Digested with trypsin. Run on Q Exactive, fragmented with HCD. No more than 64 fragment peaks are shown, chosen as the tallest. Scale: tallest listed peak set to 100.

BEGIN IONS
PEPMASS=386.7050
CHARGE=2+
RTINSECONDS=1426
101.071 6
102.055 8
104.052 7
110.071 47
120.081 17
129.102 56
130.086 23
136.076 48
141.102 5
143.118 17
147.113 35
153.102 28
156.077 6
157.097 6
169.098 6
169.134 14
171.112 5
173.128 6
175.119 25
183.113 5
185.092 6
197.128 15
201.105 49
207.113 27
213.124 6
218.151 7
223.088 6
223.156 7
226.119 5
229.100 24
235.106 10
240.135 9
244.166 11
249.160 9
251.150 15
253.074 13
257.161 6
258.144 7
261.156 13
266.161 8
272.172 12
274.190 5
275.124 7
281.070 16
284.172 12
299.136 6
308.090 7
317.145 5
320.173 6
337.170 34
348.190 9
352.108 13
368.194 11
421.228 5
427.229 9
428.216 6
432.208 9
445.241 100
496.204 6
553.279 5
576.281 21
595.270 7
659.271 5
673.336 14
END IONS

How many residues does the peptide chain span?
Its length is 7 residues.

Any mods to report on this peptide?
No, none to report.

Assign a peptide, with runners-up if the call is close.
* VPMPSNK: 0.99

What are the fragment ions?
147.113: y1 | 261.156: y2 | 348.190: y3 | 445.241: y4 | 576.281: y5 | 673.336: y6 | 337.170: y6++ | 197.128: b2 | 129.102: y1-H2O | 130.086: y1-NH3 | 427.229: y4-H2O | 428.216: y4-NH3 | 169.134: a2 | 299.136: int(PSN) | 104.052: imm M

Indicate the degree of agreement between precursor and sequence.
By calculation the m/z is 386.7047, which means an error of +0.7 ppm.

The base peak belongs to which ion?
Ion y4 is the peak at m/z 445.241: the last 4 residues (PSNK), charge 1+.

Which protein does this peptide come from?
Protein IWS1 homolog (IWS1, Q96ST2, Homo sapiens), residues 754 to 760 (shared; other genes: 1).